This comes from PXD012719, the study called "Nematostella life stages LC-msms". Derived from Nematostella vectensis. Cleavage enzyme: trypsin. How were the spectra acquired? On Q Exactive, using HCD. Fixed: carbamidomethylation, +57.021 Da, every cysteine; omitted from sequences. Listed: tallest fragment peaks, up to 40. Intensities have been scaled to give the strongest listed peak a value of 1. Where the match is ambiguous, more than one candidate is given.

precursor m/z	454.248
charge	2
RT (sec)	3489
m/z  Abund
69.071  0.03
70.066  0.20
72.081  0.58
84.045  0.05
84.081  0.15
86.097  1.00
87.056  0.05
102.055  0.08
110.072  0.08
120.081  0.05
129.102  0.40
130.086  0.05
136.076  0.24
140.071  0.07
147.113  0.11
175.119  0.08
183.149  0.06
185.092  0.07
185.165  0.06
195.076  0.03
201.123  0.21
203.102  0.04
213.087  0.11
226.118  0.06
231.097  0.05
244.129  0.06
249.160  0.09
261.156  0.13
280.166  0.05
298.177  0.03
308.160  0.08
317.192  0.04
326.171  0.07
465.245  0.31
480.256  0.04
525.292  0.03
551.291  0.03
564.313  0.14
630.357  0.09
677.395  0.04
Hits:
* ETIVGFNK, secure, 99%
Chemical formula: C41H66N10O13
Calculated mass: 906.4811 Da
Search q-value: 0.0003
Order taken from the database: E1-T2, G5-F6
What each peak is:
L/I immonium	86.10
V immonium	72.08
y1-H2O	129.10
y4	465.25
K-NH3 immonium	84.08
y5	564.31
y2	261.16
b2-H2O	213.09
y1	147.11
a1	102.06
b3-H2O	326.17
y2-NH3	244.13
F immonium	120.08
b2	231.10
y1-NH3	130.09
N immonium	87.06
E-H2O immonium	84.05
y6	677.40
a2	203.10